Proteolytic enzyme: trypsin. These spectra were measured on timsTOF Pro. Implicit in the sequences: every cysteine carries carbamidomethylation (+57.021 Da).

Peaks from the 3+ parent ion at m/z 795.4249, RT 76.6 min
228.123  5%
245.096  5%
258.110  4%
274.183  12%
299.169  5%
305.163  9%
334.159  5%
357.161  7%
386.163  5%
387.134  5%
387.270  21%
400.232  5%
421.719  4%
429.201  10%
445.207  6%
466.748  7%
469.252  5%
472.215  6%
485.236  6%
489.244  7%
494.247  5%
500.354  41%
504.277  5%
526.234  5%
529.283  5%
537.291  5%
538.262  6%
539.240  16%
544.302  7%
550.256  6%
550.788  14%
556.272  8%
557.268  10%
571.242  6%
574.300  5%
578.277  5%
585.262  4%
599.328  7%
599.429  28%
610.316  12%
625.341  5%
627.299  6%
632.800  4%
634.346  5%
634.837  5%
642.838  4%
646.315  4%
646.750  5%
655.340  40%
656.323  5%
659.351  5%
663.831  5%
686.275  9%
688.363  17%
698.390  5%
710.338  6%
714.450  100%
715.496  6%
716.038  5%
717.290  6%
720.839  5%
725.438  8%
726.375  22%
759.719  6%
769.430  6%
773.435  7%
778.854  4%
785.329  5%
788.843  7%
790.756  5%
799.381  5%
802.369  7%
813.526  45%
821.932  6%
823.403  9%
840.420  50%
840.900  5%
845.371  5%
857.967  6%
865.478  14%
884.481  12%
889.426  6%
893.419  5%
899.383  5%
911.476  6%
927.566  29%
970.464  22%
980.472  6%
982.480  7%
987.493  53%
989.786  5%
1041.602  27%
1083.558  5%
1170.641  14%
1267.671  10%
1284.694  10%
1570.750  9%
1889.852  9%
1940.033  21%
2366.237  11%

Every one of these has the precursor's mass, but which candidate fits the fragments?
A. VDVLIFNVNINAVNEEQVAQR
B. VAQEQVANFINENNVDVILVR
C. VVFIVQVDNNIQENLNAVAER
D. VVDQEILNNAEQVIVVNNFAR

Choose B, VAQEQVANFINENNVDVILVR. How many b and y ions match? 0 for A, 18 for B, 1 for C and 1 for D.

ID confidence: very strong, 99%
Assigned peaks:
ion	m/z
int QE	258.110
y_2	274.183
b_3	299.169
int QEQ	386.163
y_3	387.270
int QEQV	485.236
int NFIN	489.244
y_4	500.354
b_5-H2O	538.262
b_5-NH3	539.240
b_5	556.272
y_5	599.429
y_11-NH3++	634.346
y_11++	642.838
b_6	655.340
y_6	714.450
b_7	726.375
y_7	813.526
b_8-NH3	823.403
b_8	840.420
y_15++	865.478
y_8	927.566
b_9-NH3	970.464
b_9	987.493
y_9	1041.602
b_10-NH3	1083.558
y_10	1170.641
y_11-NH3	1267.671
y_11	1284.694
y_17-NH3	1940.033